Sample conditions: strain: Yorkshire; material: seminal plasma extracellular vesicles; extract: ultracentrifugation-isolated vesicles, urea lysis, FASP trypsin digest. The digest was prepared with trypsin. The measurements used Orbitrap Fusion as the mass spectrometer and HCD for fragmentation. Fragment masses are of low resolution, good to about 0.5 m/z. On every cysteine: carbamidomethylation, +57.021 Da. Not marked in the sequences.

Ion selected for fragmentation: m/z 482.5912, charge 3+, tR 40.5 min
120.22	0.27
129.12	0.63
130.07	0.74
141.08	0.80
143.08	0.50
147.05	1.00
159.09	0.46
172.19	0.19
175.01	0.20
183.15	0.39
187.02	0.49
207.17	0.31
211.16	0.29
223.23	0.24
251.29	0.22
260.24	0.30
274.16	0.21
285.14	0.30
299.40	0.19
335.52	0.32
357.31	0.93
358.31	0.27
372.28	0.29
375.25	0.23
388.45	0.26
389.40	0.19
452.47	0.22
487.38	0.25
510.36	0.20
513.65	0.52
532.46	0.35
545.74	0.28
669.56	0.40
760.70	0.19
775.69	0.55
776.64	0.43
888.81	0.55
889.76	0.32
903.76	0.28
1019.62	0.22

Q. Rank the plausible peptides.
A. ADSFHIFRDPLK
How sure: high, 99%

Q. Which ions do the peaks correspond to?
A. 120.22: imm(F), 129.12: y_1-H2O, 147.05: y_1, 159.09: a_2, 187.02: b_2, 211.16: b_4²⁺, 260.24: y_2, 274.16: b_3, 357.31: y_3, 358.31: y_3+i, 388.45: y_6²⁺, 513.65: y_8²⁺, 545.74: b_9²⁺, 775.69: y_6, 888.81: y_7, 889.76: y_7+i

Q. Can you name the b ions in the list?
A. b2, b3, b4 and b9.

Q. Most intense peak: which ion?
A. At m/z 147.05 the ion is y_1, which denotes the last residue (K), charge 1+.